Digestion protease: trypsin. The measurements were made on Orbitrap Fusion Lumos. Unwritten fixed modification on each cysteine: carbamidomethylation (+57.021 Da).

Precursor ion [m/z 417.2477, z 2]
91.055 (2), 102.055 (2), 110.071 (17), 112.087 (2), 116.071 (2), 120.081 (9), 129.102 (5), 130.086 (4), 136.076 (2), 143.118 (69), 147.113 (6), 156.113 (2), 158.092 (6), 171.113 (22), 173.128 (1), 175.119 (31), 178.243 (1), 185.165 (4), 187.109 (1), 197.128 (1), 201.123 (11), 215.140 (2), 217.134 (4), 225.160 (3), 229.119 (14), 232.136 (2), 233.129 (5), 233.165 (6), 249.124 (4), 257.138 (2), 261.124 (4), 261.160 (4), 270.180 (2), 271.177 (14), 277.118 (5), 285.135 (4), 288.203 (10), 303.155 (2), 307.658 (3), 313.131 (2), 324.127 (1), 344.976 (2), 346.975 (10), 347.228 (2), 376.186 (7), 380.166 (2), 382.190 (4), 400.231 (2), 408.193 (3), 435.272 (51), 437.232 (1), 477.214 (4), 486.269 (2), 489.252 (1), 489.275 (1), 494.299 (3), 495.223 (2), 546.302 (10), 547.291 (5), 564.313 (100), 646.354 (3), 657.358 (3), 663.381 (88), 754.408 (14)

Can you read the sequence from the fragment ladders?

The neutral mass calculated from the precursor m/z 417.2477 and charge 2+ is 832.481 Da.

y series, C-terminal residue first, counted from water plus a proton (19.018):
y1 175.119: +156.101 = R
y2 288.203: +113.084 = L/I
y3 435.272: +147.069 = F
y4 564.313: +129.041 = E
y5 663.381: +99.068 = V
MH+ exceeds the last y ion by 170.11, corresponding to maybe A + V, or G + L/I; order not shown

The b ions, taken from the N-terminus, build up from a proton (1.007):
b2 171.113: +170.106 = maybe A + V, or G + L/I; order not shown
b3 270.180: +99.067 = V

Result: [170.106]VEFLR, incomplete where a mass is shown. Any L could be I.

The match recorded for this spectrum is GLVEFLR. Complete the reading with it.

GL weighs 170.106, for the gap of 170.106.
Its calculated mass is 832.481 Da, and the precursor gives 832.481.

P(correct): 0.98
Marked peaks:
102.055: imm E
112.087: imm R-NH3
120.081: imm F
143.118: a2
158.092: y1-NH3
171.113: b2
175.119: y1
201.123: int(VE-CO)
229.119: int(VE)
233.165: int(FL-CO)
249.124: int(EF-CO)
261.160: int(FL)
270.180: b3
271.177: y2-NH3
277.118: int(EF)
288.203: y2
376.186: int(VEF)
435.272: y3
546.302: y4-H2O
547.291: y4-NH3
564.313: y4
646.354: y5-NH3
663.381: y5
Likely also present: IPFHPYFSIK (3+), giving y1 147.113, y3 347.228, y4 494.299, y5 657.358, y6 754.408